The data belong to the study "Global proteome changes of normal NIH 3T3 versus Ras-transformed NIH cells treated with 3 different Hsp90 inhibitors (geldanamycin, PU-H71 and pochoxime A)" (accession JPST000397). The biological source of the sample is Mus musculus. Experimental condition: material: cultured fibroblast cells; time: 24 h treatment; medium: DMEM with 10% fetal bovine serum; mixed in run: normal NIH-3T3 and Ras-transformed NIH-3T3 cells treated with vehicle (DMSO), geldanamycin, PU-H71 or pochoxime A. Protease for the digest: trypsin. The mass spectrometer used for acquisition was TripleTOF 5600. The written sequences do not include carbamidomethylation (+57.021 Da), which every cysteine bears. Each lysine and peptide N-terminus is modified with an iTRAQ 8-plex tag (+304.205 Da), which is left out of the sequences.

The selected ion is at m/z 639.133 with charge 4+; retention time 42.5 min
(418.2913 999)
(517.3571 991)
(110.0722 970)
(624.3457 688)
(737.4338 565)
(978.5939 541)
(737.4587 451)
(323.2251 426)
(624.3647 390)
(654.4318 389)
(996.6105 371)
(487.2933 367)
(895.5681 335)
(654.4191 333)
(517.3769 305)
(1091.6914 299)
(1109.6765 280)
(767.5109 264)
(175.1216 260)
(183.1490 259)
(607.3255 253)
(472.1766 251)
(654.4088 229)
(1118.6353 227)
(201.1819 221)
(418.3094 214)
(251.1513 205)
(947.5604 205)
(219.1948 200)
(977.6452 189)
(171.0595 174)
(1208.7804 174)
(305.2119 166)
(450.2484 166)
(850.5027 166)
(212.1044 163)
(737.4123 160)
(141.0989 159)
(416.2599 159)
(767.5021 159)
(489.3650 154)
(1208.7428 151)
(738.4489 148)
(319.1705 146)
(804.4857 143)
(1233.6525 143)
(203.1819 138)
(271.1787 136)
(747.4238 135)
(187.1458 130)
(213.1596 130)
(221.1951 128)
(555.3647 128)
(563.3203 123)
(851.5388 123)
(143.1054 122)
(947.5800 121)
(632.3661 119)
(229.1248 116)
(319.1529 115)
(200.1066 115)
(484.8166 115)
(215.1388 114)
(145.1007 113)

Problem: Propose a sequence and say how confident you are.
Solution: LVHLQTLVLNGNPLLHAQLR (99%)

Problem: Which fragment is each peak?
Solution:
110.0722,H immonium
175.1216,y1
213.1596,int LV
215.1388,int TL
251.1513,int HL
271.1787,y2-NH3
305.2119,intact tag
416.2599,y3
418.2913,b1
487.2933,y4
489.3650,a2
517.3571,b2
607.3255,y5-NH3
624.3647,y5
654.4191,b3
737.4338,y6
738.4489,b11-NH3²⁺
767.5109,b4
895.5681,b5
947.5800,y8
978.5939,b6-H2O
996.6105,b6
1091.6914,b7-H2O
1109.6765,b7
1118.6353,y10
1208.7804,b8

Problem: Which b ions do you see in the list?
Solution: b1, b2, b3, b4, b5, b6, b7 and b8.

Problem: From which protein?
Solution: Protein flightless-1 homolog (Flii, Q9JJ28), residues 173 to 192.